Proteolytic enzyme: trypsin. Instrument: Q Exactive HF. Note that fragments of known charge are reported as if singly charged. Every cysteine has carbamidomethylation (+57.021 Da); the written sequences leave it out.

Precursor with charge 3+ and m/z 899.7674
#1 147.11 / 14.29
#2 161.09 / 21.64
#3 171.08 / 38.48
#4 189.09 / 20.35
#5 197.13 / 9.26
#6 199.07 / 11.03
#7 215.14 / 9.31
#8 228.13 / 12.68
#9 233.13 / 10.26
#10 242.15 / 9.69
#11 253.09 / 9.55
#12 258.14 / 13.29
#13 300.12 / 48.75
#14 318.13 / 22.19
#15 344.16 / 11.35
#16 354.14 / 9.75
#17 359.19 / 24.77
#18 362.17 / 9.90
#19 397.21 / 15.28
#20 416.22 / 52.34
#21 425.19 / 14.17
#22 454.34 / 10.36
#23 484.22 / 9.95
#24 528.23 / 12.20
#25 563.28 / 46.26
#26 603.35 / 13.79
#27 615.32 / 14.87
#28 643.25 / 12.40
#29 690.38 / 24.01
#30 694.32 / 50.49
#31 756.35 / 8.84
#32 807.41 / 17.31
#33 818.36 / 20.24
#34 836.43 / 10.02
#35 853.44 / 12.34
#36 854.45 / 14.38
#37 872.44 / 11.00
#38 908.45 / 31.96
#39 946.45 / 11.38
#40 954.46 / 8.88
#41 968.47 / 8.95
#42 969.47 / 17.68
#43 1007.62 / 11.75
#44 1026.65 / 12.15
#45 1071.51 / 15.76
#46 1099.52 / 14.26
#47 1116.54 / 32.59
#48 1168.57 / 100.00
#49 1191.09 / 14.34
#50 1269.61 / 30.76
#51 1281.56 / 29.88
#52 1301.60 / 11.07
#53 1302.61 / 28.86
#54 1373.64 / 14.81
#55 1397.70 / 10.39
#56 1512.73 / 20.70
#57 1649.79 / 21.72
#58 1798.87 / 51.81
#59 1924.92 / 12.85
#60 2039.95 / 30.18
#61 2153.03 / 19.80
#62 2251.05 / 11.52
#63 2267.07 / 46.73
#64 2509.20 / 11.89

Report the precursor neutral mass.
Neutral mass = 3 × (m/z − 1.00728) = 2696.280 Da.

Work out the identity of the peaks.
y10 at 1168.57, y4 at 416.22, y6 at 694.32, b3-H2O at 300.12, y19 at 2267.07, y5 at 563.28, b2-H2O at 171.08, y8 at 908.45, y11 at 1269.61, y17 at 2039.95, y3 at 359.19, b3 at 318.13, y14 at 1649.79, a2 at 161.09, y13 at 1512.73, b2 at 189.09, y18 at 2153.03, y7 at 807.41, y9 at 1071.51, y1 at 147.11, y16 at 1924.92, internal-LN at 228.13, b5-NH3 at 528.23, y21 at 2509.20, internal-TPY-H2O at 344.16, y12 at 1397.70, internal-TPY at 362.17, internal-HD at 253.09, internal-TI at 215.14, internal-TI-H2O at 197.13, y16-NH3^2 at 954.46, b7-NH3 at 756.35

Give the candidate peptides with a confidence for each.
{"TSELNLDQFHDKTPYTIMFGPDK": "firm, 99%"}

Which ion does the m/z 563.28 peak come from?
m/z 563.28 corresponds to y5, i.e. the last 5 residues (FGPDK), charge 1+.

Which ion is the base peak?
Ion: y10. m/z: 1168.57. Corresponds to the last 10 residues (PYTIMFGPDK), charge 1+.

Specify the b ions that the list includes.
b2 and b3.

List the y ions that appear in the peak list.
y1, y3, y4, y5, y6, y7, y8, y9, y10, y11, y12, y13, y14, y16, y17, y18, y19 and y21.